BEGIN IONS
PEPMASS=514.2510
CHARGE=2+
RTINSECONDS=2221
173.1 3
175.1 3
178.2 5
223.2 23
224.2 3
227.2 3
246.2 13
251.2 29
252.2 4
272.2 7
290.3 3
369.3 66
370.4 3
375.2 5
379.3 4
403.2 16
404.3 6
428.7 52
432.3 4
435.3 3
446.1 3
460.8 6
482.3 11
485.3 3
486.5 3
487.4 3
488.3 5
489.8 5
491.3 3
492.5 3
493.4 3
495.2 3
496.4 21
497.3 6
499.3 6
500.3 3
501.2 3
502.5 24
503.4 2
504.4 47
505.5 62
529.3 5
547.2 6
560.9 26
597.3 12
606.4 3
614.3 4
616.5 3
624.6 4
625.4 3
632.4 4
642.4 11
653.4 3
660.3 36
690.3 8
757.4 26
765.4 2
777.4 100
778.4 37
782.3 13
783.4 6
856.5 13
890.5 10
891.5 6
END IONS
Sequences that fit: {"HISWEEAR": "very strong, 99%"}
Bond coverage: 7 of 7; Source protein: ER membrane protein complex subunit 2 (A0A8W8NKR1); Position in protein: 4-11; Species: Magallana gigas; Order not fixed by the main ion series: none
What each peak is:
777.4	y6
505.5	prec-18^2
504.4	y4
778.4	y6+i
251.2	b2
223.2	a2
246.2	y2
782.3	b6
890.5	y7
690.3	y5
783.4	b6+i
891.5	y7+i
375.2	y3
175.1	y1
653.4	b5

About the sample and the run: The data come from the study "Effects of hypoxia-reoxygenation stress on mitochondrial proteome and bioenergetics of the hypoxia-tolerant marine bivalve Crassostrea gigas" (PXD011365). Source species: Magallana gigas. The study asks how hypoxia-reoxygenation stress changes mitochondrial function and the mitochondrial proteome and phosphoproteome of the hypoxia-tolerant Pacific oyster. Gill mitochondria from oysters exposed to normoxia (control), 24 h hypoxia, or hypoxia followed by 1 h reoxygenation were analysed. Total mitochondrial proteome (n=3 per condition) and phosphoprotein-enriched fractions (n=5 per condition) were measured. Sample conditions: material: gill mitochondria; extract: phosphoprotein-enriched mitochondrial proteins. The protease used was trypsin. MS/MS fragmentation: CID. Fragments were measured at unit resolution, so match them within 0.5 m/z.